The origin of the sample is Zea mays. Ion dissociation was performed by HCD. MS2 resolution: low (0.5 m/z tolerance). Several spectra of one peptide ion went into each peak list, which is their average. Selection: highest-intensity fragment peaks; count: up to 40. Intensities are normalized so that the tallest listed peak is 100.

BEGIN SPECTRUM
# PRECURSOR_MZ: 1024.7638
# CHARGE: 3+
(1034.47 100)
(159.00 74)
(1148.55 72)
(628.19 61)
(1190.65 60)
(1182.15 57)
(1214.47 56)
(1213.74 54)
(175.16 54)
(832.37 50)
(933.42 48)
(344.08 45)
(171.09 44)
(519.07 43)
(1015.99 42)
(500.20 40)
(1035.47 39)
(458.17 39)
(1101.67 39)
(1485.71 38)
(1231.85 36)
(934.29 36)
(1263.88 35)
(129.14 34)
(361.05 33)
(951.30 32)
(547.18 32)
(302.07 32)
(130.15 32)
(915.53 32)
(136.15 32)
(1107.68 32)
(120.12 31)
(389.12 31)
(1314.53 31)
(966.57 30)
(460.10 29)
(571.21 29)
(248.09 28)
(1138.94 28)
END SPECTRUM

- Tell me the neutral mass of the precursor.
  Applying (m/z − 1.00728) × 3 yields 3071.270 Da.

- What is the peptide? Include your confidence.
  {"ASSDWVMSSM(+15.99)M(+15.99)NGTDSYGVTTGFGATSHR": 0.95}

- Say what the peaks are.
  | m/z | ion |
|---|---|
| 120.12 | imm. F |
| 136.15 | imm. Y |
| 175.16 | y_1 |
| 361.05 | b_4 |
| 500.20 | y_4 |
| 547.18 | b_5 |
| 571.21 | y_5 |
| 628.19 | y_6 |
| 832.37 | y_8 |
| 933.42 | y_9 |
| 934.29 | y_9 isotope |
| 951.30 | b_9 |
| 966.57 | y_27-NH3^3+ or y_27-H2O^3+ |
| 1034.47 | y_10 |
| 1035.47 | y_10 isotope |
| 1148.55 | y_22^2+ |
| 1190.65 | y_12 |
| 1263.88 | y_24^2+ |

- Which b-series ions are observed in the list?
  b4, b5 and b9.